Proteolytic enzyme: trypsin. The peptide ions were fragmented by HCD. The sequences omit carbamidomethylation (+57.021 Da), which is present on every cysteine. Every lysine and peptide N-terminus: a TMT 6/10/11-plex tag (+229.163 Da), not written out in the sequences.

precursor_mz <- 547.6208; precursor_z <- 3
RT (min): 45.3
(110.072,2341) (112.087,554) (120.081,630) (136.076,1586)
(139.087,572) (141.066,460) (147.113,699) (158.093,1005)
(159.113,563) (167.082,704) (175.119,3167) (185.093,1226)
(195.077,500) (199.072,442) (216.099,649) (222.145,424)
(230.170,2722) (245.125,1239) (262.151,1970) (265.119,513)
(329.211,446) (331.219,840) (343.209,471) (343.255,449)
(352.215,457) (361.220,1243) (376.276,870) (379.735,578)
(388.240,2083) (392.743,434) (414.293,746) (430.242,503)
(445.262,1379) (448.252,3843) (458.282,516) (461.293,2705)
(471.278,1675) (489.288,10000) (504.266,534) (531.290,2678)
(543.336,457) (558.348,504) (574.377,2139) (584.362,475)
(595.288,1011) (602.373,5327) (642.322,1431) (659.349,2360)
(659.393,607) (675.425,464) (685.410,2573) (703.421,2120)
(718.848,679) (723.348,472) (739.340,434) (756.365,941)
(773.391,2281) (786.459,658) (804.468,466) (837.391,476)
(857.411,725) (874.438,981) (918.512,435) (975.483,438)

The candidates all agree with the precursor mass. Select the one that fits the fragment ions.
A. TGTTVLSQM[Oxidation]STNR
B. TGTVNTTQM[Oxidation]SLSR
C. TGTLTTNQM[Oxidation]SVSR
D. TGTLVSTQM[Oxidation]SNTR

TGTLTTNQM[Oxidation]SVSR, candidate C.

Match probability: 99%
Explained peaks:
112.087	immonium R-NH3
158.093	y1-NH3
175.119	y1
216.099	int. TN
230.170	cleaved tag
245.125	y2-NH3
262.151	y2
331.219	b1
343.209	y3-H2O
361.220	y3
388.240	b2
430.242	y4-H2O
448.252	y4
461.293	a3
471.278	b3-H2O
489.288	b3
531.290	y5-CH4SO
574.377	a4
584.362	b4-H2O
595.288	y5
602.373	b4
659.349	y6-CH4SO
675.425	a5
685.410	b5-H2O
703.421	b5
723.348	y6
773.391	y7-CH4SO
786.459	b6-H2O
804.468	b6
837.391	y7
874.438	y8-CH4SO
918.512	b7
975.483	y9-CH4SO